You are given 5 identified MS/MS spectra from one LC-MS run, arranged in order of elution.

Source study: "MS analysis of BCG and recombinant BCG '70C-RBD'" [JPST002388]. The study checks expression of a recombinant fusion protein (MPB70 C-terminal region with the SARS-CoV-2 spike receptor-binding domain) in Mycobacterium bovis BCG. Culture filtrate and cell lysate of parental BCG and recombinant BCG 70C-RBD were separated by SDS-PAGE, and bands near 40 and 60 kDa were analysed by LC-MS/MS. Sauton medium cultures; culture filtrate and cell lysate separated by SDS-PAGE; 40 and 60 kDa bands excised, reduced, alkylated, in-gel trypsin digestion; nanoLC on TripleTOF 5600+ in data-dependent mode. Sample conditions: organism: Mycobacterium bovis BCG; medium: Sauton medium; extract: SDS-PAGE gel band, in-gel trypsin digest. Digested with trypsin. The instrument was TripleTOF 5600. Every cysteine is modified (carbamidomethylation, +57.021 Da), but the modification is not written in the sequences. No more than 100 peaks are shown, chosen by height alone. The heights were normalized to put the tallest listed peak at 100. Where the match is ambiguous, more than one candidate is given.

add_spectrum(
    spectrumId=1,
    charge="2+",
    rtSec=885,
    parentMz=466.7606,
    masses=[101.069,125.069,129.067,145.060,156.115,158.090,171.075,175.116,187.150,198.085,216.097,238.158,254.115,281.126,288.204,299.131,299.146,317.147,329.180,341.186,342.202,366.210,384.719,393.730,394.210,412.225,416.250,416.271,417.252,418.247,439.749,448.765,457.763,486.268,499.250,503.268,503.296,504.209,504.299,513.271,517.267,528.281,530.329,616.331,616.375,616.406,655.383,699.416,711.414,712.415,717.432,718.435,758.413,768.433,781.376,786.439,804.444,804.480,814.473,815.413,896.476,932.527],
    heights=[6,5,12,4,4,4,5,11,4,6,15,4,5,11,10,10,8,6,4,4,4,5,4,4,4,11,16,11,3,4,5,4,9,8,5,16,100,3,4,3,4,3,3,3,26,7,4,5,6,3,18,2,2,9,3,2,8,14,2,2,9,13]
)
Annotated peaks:
m/z 175.12: y1 +R
m/z 288.20: y2 +L
m/z 416.27: y4 +GA
m/z 503.30: y5 +S
m/z 616.38: y6 +I
m/z 717.43: y7 +T
m/z 804.44: y8 +S
m/z 129.07: b2 +GA
m/z 216.10: b3 +S
m/z 317.15: b4 +T
m/z 517.27: b6 +IS
m/z 758.41: b9 +GAL
m/z 158.09: y1-NH3
m/z 486.27: y5-NH3
m/z 699.42: y7-H2O
m/z 786.44: y8-H2O
m/z 393.73: y8-H2O 2+
m/z 198.09: b3-H2O
m/z 299.13: b4-H2O
m/z 412.23: b5-H2O
m/z 499.25: b6-H2O
m/z 457.76: precursor-H2O 2+
m/z 145.06: int SG
m/z 504.30: y5 isotope
m/z 718.44: y7 isotope
Candidate sequences:
- GASTISGALR 99%

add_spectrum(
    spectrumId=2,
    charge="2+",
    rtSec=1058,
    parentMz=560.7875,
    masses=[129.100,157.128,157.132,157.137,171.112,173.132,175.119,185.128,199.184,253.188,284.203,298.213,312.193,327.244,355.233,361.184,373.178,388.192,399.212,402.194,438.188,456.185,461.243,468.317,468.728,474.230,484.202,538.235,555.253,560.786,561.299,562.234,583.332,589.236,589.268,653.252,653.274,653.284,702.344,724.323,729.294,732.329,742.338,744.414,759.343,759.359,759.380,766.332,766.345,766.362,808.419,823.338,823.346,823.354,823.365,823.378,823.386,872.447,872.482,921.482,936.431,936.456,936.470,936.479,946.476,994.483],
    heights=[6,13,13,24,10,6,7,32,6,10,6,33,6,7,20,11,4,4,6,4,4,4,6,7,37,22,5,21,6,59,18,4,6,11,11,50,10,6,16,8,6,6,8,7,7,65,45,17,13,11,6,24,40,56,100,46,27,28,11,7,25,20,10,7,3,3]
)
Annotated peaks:
m/z 175.12: y1 +R
m/z 538.24: y4 +SM[Oxidation]E
m/z 653.25: y5 +D
m/z 766.35: y6 +L
m/z 823.37: y7 +G
m/z 936.46: y8 +I
m/z 468.73: y8 2+
m/z 185.13: b2 +AL
m/z 298.21: b3 +I
m/z 355.23: b4 +G
m/z 468.32: b5 +L
m/z 474.23: y4-CH4SO
m/z 702.34: y6-CH4SO
m/z 872.45: y8-CH4SO
m/z 157.13: a2
m/z 560.79: precursor 2+
Candidate sequences:
- ALIGLDSM[Oxidation]ER 99%

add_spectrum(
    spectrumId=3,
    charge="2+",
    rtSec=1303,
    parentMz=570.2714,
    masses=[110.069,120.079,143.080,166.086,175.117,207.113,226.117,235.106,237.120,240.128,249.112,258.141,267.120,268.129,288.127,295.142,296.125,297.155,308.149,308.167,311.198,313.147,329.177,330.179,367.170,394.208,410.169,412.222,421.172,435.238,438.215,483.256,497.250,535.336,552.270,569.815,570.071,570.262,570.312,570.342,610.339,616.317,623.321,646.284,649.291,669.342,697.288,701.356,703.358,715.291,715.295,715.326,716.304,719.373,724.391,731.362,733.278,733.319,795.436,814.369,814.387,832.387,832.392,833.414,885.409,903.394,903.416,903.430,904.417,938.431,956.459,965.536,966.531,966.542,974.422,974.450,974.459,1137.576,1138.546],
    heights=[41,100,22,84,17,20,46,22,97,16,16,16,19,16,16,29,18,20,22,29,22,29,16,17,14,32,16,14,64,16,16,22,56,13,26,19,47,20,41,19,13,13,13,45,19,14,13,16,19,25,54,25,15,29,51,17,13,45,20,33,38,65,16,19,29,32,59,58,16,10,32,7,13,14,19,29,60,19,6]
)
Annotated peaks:
m/z 166.09: y1 +F
m/z 237.12: y2 +A
m/z 719.37: y7
m/z 235.11: b2 +FS
m/z 421.17: b4 +AD
m/z 646.28: b6 +PQ
m/z 733.32: b7 +S
m/z 832.39: b8 +V
m/z 903.42: b9 +A
m/z 974.46: b10 +A
m/z 701.36: y7-H2O
m/z 715.30: b7-H2O
m/z 814.37: b8-H2O
m/z 885.41: b9-H2O
m/z 956.46: b10-H2O
m/z 207.11: a2
m/z 226.12: int PQ
m/z 412.22: int PQSV
m/z 483.26: int PQSVA
m/z 120.08: immonium F
m/z 716.30: b7-H2O isotope
m/z 904.42: b9 isotope
Candidate sequences:
- FSADPQSVAAF 99%

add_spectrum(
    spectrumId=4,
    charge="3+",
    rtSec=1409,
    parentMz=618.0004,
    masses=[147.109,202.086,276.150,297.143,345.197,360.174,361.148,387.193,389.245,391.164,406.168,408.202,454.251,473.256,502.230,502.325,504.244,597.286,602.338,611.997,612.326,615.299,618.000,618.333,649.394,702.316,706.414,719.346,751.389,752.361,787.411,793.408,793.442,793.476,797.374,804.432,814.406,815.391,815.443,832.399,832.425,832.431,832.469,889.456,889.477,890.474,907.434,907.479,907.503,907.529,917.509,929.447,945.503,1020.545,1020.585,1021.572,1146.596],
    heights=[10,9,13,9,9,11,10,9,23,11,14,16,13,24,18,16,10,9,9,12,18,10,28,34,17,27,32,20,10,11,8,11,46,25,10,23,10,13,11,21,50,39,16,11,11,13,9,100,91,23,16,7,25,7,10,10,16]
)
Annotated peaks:
m/z 389.25: y3 +LEK
m/z 502.33: y4 +I
m/z 649.39: y5 +F
m/z 706.41: y6 +G
m/z 793.44: y7 +S
m/z 907.48: y8 +N
m/z 454.25: y8 2+
m/z 1020.59: y9 +I
m/z 391.16: b3 +DKM[Oxidation]
m/z 504.24: b4 +L
m/z 719.35: b6 +TN
m/z 360.17: b6 2+
m/z 832.43: b7 +L
m/z 945.50: b8 +I
m/z 473.26: b8 2+
m/z 1146.60: b10 +NS
m/z 345.20: y6-NH3 2+
m/z 889.48: y8-H2O
m/z 890.47: y8-NH3
m/z 702.32: b6-NH3
m/z 814.41: b7-H2O
m/z 815.39: b7-NH3
m/z 408.20: b7-NH3 2+
m/z 804.43: a7
m/z 917.51: a8
m/z 612.00: precursor-H2O 3+
m/z 612.33: precursor-NH3 3+
m/z 618.00: precursor 3+
m/z 618.33: precursor 3+ isotope
Candidate sequences:
- DKM[Oxidation]LTNLINSGFILEK 99%

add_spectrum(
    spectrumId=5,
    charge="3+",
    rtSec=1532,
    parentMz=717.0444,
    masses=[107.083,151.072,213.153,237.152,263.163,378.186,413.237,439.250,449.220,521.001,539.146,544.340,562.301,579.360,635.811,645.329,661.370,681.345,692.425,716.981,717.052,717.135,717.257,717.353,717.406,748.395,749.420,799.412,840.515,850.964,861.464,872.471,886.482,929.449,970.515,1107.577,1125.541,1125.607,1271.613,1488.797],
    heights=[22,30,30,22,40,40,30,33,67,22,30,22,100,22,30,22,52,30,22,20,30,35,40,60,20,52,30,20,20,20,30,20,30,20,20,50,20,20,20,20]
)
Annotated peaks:
m/z 378.19: y3 +CAK
m/z 449.22: y4 +A
m/z 562.30: y5 +L
m/z 661.37: y6 +V
m/z 748.40: y7 +S
m/z 1125.61: y10 +TYL
m/z 1107.58: b11-H2O
m/z 1271.61: b12-NH3
m/z 717.05: precursor 3+
Candidate sequences:
- VLVISDNGPETYLSVLACAK 90%